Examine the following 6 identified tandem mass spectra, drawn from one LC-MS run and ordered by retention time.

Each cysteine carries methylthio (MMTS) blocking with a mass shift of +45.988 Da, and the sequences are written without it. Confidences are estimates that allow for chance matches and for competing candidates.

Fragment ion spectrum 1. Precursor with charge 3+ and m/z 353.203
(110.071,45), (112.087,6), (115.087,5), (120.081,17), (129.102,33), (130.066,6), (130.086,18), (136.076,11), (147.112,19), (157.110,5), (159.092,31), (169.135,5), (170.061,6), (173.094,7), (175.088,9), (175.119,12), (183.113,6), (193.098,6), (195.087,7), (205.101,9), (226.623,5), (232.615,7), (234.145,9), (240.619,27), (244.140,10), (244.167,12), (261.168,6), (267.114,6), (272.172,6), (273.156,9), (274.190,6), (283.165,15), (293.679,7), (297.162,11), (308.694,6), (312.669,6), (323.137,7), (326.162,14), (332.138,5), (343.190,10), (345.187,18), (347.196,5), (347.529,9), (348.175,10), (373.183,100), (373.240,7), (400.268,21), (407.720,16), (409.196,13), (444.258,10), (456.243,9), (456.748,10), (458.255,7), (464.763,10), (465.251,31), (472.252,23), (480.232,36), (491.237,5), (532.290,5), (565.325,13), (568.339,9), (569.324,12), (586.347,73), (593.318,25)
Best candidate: RSEVWRPK, probability 0.99
Mods: none; Calculated monoisotopic mass: 1056.5829 Da; Share of listed intensity explained: 50%; Bonds covered: 6 of 7; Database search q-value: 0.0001
Interpreted peaks:
(110.071,45) none, (112.087,6) immonium R-NH3, (115.087,5) none, (120.081,17) none, (129.102,33) y1-H2O, (130.066,6) none, (130.086,18) y1-NH3, (136.076,11) none, (147.112,19) y1, (157.110,5) none, (159.092,31) immonium W, (169.135,5) none, (170.061,6) none, (173.094,7) none, (175.088,9) none, (175.119,12) none, (183.113,6) none, (193.098,6) none, (195.087,7) none, (205.101,9) none, (226.623,5) none, (232.615,7) none, (234.145,9) none, (240.619,27) none, (244.140,10) b2, (244.167,12) y2, (261.168,6) none, (267.114,6) none, (272.172,6) none, (273.156,9) none, (274.190,6) none, (283.165,15) none, (293.679,7) y4++, (297.162,11) none, (308.694,6) none, (312.669,6) none, (323.137,7) none, (326.162,14) none, (332.138,5) none, (343.190,10) int(WR), (345.187,18) a3, (347.196,5) prec-H2O+++, (347.529,9) prec-NH3+++, (348.175,10) none, (373.183,100) b3, (373.240,7) none, (400.268,21) y3, (407.720,16) b6++, (409.196,13) none, (444.258,10) a4, (456.243,9) b7++, (456.748,10) b7++ M+1, (458.255,7) none, (464.763,10) none, (465.251,31) none, (472.252,23) b4, (480.232,36) none, (491.237,5) none, (532.290,5) none, (565.325,13) none, (568.339,9) y4-H2O, (569.324,12) y4-NH3, (586.347,73) y4, (593.318,25) none

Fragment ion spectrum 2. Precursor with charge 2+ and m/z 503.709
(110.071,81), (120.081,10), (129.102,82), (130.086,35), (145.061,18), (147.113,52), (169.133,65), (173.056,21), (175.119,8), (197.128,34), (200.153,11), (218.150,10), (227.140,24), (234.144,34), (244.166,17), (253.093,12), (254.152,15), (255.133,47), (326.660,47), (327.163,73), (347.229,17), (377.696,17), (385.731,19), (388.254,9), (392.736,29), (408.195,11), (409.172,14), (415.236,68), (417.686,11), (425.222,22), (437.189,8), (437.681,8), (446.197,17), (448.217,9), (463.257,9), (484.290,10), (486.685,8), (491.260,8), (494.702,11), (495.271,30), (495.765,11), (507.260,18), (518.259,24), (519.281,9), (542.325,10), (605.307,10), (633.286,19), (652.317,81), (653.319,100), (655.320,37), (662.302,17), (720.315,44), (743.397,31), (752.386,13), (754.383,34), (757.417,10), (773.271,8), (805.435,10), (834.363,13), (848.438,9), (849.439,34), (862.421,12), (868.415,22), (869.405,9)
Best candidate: DGNSCHLSK, probability 0.99
Mods: only the fixed ones; Calculated monoisotopic mass: 1005.4008 Da; Share of listed intensity explained: 31%; Bonds covered: 8 of 8; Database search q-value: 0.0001
Interpreted peaks:
(110.071,81) immonium H, (120.081,10) none, (129.102,82) y1-H2O, (130.086,35) y1-NH3, (145.061,18) a2, (147.113,52) y1, (169.133,65) none, (173.056,21) b2, (175.119,8) none, (197.128,34) none, (200.153,11) none, (218.150,10) none, (227.140,24) none, (234.144,34) y2, (244.166,17) none, (253.093,12) none, (254.152,15) none, (255.133,47) none, (326.660,47) none, (327.163,73) none, (347.229,17) y3, (377.696,17) none, (385.731,19) none, (388.254,9) none, (392.736,29) none, (408.195,11) none, (409.172,14) y7-NH3++, (415.236,68) none, (417.686,11) y7++, (425.222,22) none, (437.189,8) y8-H2O++, (437.681,8) y8-NH3++, (446.197,17) y8++, (448.217,9) none, (463.257,9) none, (484.290,10) y4, (486.685,8) none, (491.260,8) none, (494.702,11) prec-H2O++, (495.271,30) none, (495.765,11) none, (507.260,18) none, (518.259,24) none, (519.281,9) none, (542.325,10) none, (605.307,10) none, (633.286,19) y5, (652.317,81) none, (653.319,100) none, (655.320,37) none, (662.302,17) none, (720.315,44) y6, (743.397,31) none, (752.386,13) none, (754.383,34) none, (757.417,10) none, (773.271,8) b7, (805.435,10) none, (834.363,13) y7, (848.438,9) none, (849.439,34) none, (862.421,12) none, (868.415,22) none, (869.405,9) none

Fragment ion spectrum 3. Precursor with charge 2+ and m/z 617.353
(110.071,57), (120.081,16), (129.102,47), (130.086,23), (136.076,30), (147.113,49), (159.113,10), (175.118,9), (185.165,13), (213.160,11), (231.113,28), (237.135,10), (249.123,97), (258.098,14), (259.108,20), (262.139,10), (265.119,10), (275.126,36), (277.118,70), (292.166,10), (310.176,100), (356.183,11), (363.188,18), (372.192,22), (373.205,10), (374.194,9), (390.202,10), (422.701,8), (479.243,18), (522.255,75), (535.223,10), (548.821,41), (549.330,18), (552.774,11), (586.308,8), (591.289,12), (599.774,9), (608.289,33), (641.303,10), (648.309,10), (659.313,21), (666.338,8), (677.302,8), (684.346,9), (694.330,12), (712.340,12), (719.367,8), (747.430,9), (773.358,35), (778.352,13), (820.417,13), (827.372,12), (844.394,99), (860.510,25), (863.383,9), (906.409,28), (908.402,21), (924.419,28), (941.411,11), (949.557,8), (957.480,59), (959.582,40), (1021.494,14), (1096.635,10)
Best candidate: HHVLGTIITDK, probability 0.99
Mods: none; Calculated monoisotopic mass: 1232.6877 Da; Share of listed intensity explained: 25%; Bonds covered: 7 of 10; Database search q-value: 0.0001
Interpreted peaks:
(110.071,57) immonium H, (120.081,16) none, (129.102,47) y1-H2O, (130.086,23) y1-NH3, (136.076,30) none, (147.113,49) y1, (159.113,10) none, (175.118,9) none, (185.165,13) none, (213.160,11) none, (231.113,28) none, (237.135,10) none, (249.123,97) none, (258.098,14) none, (259.108,20) none, (262.139,10) y2, (265.119,10) none, (275.126,36) b2, (277.118,70) none, (292.166,10) none, (310.176,100) none, (356.183,11) b3-H2O, (363.188,18) y3, (372.192,22) none, (373.205,10) none, (374.194,9) b3, (390.202,10) none, (422.701,8) none, (479.243,18) none, (522.255,75) none, (535.223,10) none, (548.821,41) y10++, (549.330,18) none, (552.774,11) none, (586.308,8) none, (591.289,12) none, (599.774,9) none, (608.289,33) none, (641.303,10) none, (648.309,10) none, (659.313,21) none, (666.338,8) none, (677.302,8) none, (684.346,9) none, (694.330,12) none, (712.340,12) none, (719.367,8) none, (747.430,9) y7, (773.358,35) none, (778.352,13) none, (820.417,13) none, (827.372,12) none, (844.394,99) none, (860.510,25) y8, (863.383,9) none, (906.409,28) none, (908.402,21) none, (924.419,28) none, (941.411,11) none, (949.557,8) none, (957.480,59) none, (959.582,40) y9, (1021.494,14) none, (1096.635,10) y10

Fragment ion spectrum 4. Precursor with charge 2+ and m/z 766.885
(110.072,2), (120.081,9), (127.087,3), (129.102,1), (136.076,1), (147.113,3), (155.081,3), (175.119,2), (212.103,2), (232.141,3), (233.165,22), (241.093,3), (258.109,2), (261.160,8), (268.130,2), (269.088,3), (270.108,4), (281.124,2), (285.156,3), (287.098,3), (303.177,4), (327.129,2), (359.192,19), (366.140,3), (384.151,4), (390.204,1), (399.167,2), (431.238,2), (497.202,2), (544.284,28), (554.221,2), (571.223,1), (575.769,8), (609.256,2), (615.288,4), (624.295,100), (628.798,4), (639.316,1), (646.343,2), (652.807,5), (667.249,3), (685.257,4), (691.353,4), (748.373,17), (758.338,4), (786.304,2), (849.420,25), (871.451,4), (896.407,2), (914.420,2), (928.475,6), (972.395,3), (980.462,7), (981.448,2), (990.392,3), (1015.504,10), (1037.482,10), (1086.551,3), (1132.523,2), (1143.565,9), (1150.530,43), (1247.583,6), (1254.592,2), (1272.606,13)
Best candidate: FIEGASGPQSSIPDK, probability 0.99
Mods: none; Calculated monoisotopic mass: 1531.7518 Da; Share of listed intensity explained: 25%; Bonds covered: 9 of 14; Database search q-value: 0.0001
Interpreted peaks:
(110.072,2) none, (120.081,9) immonium F, (127.087,3) none, (129.102,1) y1-H2O, (136.076,1) none, (147.113,3) y1, (155.081,3) none, (175.119,2) none, (212.103,2) none, (232.141,3) none, (233.165,22) a2, (241.093,3) none, (258.109,2) int(EGA), (261.160,8) b2, (268.130,2) none, (269.088,3) none, (270.108,4) none, (281.124,2) none, (285.156,3) none, (287.098,3) none, (303.177,4) none, (327.129,2) none, (359.192,19) y3, (366.140,3) none, (384.151,4) none, (390.204,1) b3, (399.167,2) none, (431.238,2) none, (497.202,2) none, (544.284,28) none, (554.221,2) none, (571.223,1) none, (575.769,8) none, (609.256,2) none, (615.288,4) none, (624.295,100) none, (628.798,4) none, (639.316,1) none, (646.343,2) y6, (652.807,5) none, (667.249,3) none, (685.257,4) none, (691.353,4) none, (748.373,17) none, (758.338,4) none, (786.304,2) none, (849.420,25) none, (871.451,4) y8, (896.407,2) none, (914.420,2) none, (928.475,6) y9, (972.395,3) none, (980.462,7) none, (981.448,2) none, (990.392,3) none, (1015.504,10) y10, (1037.482,10) none, (1086.551,3) y11, (1132.523,2) none, (1143.565,9) y12, (1150.530,43) none, (1247.583,6) none, (1254.592,2) b13-NH3, (1272.606,13) y13

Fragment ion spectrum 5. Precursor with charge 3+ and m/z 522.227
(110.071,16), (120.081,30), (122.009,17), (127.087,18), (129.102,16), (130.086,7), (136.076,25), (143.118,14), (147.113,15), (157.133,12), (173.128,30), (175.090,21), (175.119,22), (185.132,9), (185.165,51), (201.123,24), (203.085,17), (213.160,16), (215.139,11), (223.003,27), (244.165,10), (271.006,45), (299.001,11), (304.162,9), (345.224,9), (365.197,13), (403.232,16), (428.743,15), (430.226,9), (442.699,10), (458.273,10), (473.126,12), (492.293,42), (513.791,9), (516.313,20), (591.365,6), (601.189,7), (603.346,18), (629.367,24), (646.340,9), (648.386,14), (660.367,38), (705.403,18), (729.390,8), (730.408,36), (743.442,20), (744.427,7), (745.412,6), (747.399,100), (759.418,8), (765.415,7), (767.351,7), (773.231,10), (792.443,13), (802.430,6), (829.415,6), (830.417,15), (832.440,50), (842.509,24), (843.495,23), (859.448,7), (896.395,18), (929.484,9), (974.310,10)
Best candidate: HDACQGDSGGVFAVR, probability 0.99
Mods: only the fixed ones; Calculated monoisotopic mass: 1563.6558 Da; Share of listed intensity explained: 18%; Bonds covered: 9 of 14; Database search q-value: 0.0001
Interpreted peaks:
(110.071,16) immonium H, (120.081,30) immonium F, (122.009,17) none, (127.087,18) none, (129.102,16) none, (130.086,7) none, (136.076,25) none, (143.118,14) none, (147.113,15) none, (157.133,12) none, (173.128,30) none, (175.090,21) none, (175.119,22) y1, (185.132,9) none, (185.165,51) none, (201.123,24) none, (203.085,17) none, (213.160,16) none, (215.139,11) none, (223.003,27) none, (244.165,10) none, (271.006,45) none, (299.001,11) none, (304.162,9) none, (345.224,9) y3, (365.197,13) none, (403.232,16) none, (428.743,15) none, (430.226,9) none, (442.699,10) none, (458.273,10) none, (473.126,12) b4, (492.293,42) y4, (513.791,9) none, (516.313,20) none, (591.365,6) y5, (601.189,7) b5, (603.346,18) none, (629.367,24) none, (646.340,9) none, (648.386,14) y6, (660.367,38) none, (705.403,18) y7, (729.390,8) none, (730.408,36) none, (743.442,20) none, (744.427,7) none, (745.412,6) none, (747.399,100) none, (759.418,8) none, (765.415,7) none, (767.351,7) none, (773.231,10) b7, (792.443,13) y8, (802.430,6) none, (829.415,6) none, (830.417,15) none, (832.440,50) none, (842.509,24) none, (843.495,23) none, (859.448,7) none, (896.395,18) none, (929.484,9) none, (974.310,10) b10

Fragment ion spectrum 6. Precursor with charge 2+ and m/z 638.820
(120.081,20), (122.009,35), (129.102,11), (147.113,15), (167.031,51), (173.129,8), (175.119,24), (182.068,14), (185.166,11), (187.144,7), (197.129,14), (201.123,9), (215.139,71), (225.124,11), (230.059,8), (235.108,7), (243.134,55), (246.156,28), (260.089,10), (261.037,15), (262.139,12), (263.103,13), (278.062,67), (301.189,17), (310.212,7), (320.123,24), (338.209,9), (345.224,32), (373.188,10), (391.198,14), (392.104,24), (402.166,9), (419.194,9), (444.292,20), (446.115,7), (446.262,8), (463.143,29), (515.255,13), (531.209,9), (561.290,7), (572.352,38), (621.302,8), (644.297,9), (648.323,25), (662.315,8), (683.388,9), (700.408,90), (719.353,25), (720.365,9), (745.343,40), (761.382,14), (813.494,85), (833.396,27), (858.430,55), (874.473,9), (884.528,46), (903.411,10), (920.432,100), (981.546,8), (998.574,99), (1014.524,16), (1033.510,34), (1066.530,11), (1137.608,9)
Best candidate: FDGVLTEGEGPR, probability 0.90
Mods: none; Calculated monoisotopic mass: 1275.6095 Da; Share of listed intensity explained: 16%; Bonds covered: 7 of 11; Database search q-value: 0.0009
Interpreted peaks:
(120.081,20) immonium F, (122.009,35) none, (129.102,11) none, (147.113,15) none, (167.031,51) none, (173.129,8) none, (175.119,24) y1, (182.068,14) none, (185.166,11) none, (187.144,7) none, (197.129,14) none, (201.123,9) none, (215.139,71) none, (225.124,11) none, (230.059,8) none, (235.108,7) a2, (243.134,55) none, (246.156,28) none, (260.089,10) none, (261.037,15) none, (262.139,12) none, (263.103,13) b2, (278.062,67) none, (301.189,17) none, (310.212,7) none, (320.123,24) b3, (338.209,9) none, (345.224,32) none, (373.188,10) none, (391.198,14) a4, (392.104,24) none, (402.166,9) none, (419.194,9) b4, (444.292,20) none, (446.115,7) none, (446.262,8) none, (463.143,29) none, (515.255,13) y5, (531.209,9) none, (561.290,7) none, (572.352,38) none, (621.302,8) none, (644.297,9) y6, (648.323,25) none, (662.315,8) none, (683.388,9) none, (700.408,90) none, (719.353,25) none, (720.365,9) none, (745.343,40) y7, (761.382,14) none, (813.494,85) none, (833.396,27) none, (858.430,55) y8, (874.473,9) none, (884.528,46) none, (903.411,10) none, (920.432,100) none, (981.546,8) none, (998.574,99) none, (1014.524,16) y10, (1033.510,34) none, (1066.530,11) none, (1137.608,9) none
Probable second peptide in the scan: CQNALQQVVAR (2+, m/z 638.32): 246.156 -> y2 | 278.062 -> b2 | 345.224 -> y3 | 392.104 -> b3 | 444.292 -> y4 | 463.143 -> b4 | 572.352 -> y5 | 700.408 -> y6 | 813.494 -> y7 | 884.528 -> y8 | 998.574 -> y9

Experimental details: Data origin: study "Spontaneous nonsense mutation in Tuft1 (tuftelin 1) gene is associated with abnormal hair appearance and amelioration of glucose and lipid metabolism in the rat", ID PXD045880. Sample: Rattus norvegicus. The study asks how a spontaneous nonsense mutation in the Tuft1 gene, found in the BXH6 recombinant inbred rat strain, affects glucose and lipid metabolism. Liver proteomes of four wild-type and four Tuft1 mutant BXH6 rats were compared by label-free DDA proteomics. Sample details: strain: BXH6 recombinant inbred; material: liver; genotype: Tuft1 nonsense mutant. The enzyme used for digestion was trypsin. Instrument: Orbitrap Exploris 480 (fragmentation by HCD).